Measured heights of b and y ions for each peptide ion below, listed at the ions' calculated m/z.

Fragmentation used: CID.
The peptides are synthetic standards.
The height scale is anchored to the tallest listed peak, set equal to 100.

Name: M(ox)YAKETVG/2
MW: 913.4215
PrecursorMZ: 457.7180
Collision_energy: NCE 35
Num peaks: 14
175.1077 9 y(2)
276.1554 2 y(3)
311.1060 17 b(2)
370.6678 16 b(6)^2
382.1431 11 b(3)
384.2003 5 y(7)^2
405.1980 5 y(4)
420.2020 100 b(7)^2
533.2930 14 y(5)
604.3301 32 y(6)
639.2807 5 b(5)
740.3284 35 b(6)
767.3934 2 y(7)
839.3968 2 b(7)

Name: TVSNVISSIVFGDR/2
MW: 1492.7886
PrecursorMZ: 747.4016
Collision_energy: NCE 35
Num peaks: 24
288.1554 2 b(3)
290.1459 3 y(2)
347.1674 19 y(3)
402.1983 3 b(4)
494.2358 52 y(4)
497.2718 2 y(9)^2
501.2667 29 b(5)
593.3042 41 y(5)
614.3508 16 b(6)
647.3435 18 y(12)^2
701.3828 10 b(7)
706.3882 18 y(6)
788.4149 3 b(8)
793.4203 30 y(7)
880.4523 83 y(8)
901.4989 7 b(9)
993.5364 100 y(9)
1000.5673 21 b(10)
1092.6047 8 y(10)
1147.6357 10 b(11)
1204.6572 3 b(12)
1206.6477 6 y(11)
1293.6797 20 y(12)
1319.6842 4 b(13)

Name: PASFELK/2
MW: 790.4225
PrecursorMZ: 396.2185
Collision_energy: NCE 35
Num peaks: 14
147.1128 15 y(1)
169.0972 25 b(2)
256.1292 9 b(3)
260.1969 85 y(2)
268.6576 4 y(4)^2
312.1736 1 y(5)^2
347.6921 5 y(6)^2
389.2395 8 y(3)
403.1976 4 b(4)
532.2402 61 b(5)
536.3079 14 y(4)
623.3399 100 y(5)
645.3243 15 b(6)
694.3770 51 y(6)

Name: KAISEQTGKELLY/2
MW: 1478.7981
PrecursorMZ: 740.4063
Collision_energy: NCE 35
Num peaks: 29
295.1652 5 y(2)
313.2234 4 b(3)
400.2554 2 b(4)
408.2493 1 y(3)
472.2640 2 b(9)^2
529.2980 10 b(5)
536.7853 5 b(10)^2
537.2919 4 y(4)
540.7822 1 y(9)^2
584.2982 6 y(10)^2
593.3273 25 b(11)^2
640.8403 20 y(11)^2
649.8694 100 b(12)^2
657.3566 9 b(6)
665.3868 4 y(5)
676.3588 4 y(12)^2
722.4083 23 y(6)
758.4043 10 b(7)
815.4258 7 b(8)
823.4560 7 y(7)
943.5208 10 b(9)
951.5146 2 y(8)
1072.5634 5 b(10)
1080.5571 2 y(9)
1167.5892 6 y(10)
1185.6473 8 b(11)
1280.6732 3 y(11)
1298.7314 1 b(12)
1351.7103 5 y(12)

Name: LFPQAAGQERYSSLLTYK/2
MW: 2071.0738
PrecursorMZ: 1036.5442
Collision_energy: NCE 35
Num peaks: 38
310.1761 3 y(2)
411.2238 7 y(3)
524.3079 3 y(4)
557.3082 2 b(5)
628.3453 2 b(6)
630.3351 2 y(10)^2
631.3198 4 b(11)^2
637.3920 2 y(5)
694.3644 2 y(11)^2
718.3519 2 b(13)^2
722.8752 1 y(12)^2
724.4240 2 y(6)
758.3937 2 y(13)^2
774.8939 2 b(14)^2
793.9123 2 y(14)^2
811.4560 2 y(7)
813.4254 2 b(8)
831.4359 3 b(15)^2
881.9598 2 b(16)^2
906.4680 100 y(16)^2
942.4680 1 b(9)
963.4915 2 b(17)^2
974.5193 4 y(8)
980.0021 3 y(17)^2
1098.5691 2 b(10)
1130.6205 4 y(9)
1259.6631 3 y(10)
1261.6324 2 b(11)
1348.6644 3 b(12)
1387.7216 1 y(11)
1435.6964 2 b(13)
1444.7430 5 y(12)
1515.7802 3 y(13)
1548.7805 6 b(14)
1586.8173 2 y(14)
1661.8646 9 b(15)
1762.9122 4 b(16)
1811.9286 2 y(16)

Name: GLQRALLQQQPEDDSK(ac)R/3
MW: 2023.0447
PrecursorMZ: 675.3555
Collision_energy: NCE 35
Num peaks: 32
345.2245 1 y(2)
376.7425 1 b(7)^2
432.2565 4 y(3)
440.7718 7 b(8)^2
444.7065 45 y(7)^2
455.2725 2 b(4)
504.8011 18 b(9)^2
508.7358 4 y(8)^2
526.3096 3 b(5)
547.2834 6 y(4)
568.8304 81 b(10)^2
572.7651 10 y(9)^2
617.3568 5 b(11)^2
636.7944 13 y(10)^2
639.3937 19 b(6)
662.3104 10 y(5)
693.3364 11 y(11)^2
739.3915 4 b(13)^2
749.8784 2 y(12)^2
752.4777 26 b(7)
785.3970 2 y(13)^2
791.3530 4 y(6)
796.9050 2 b(14)^2
863.4476 2 y(14)^2
880.5363 16 b(8)
888.4058 100 y(7)
925.4738 3 b(16)^2
927.4769 2 y(15)^2
1008.5949 6 b(9)
1016.4644 7 y(8)
1136.6534 20 b(10)
1144.5229 2 y(9)

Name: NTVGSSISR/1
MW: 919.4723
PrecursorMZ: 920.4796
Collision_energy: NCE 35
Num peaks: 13
262.1510 9 y(2)
315.1663 25 b(3)
372.1878 21 b(4)
375.2350 36 y(3)
459.2198 25 b(5)
462.2671 64 y(4)
546.2518 24 b(6)
549.2991 31 y(5)
606.3206 100 y(6)
659.3359 13 b(7)
705.3890 100 y(7)
746.3679 10 b(8)
806.4366 48 y(8)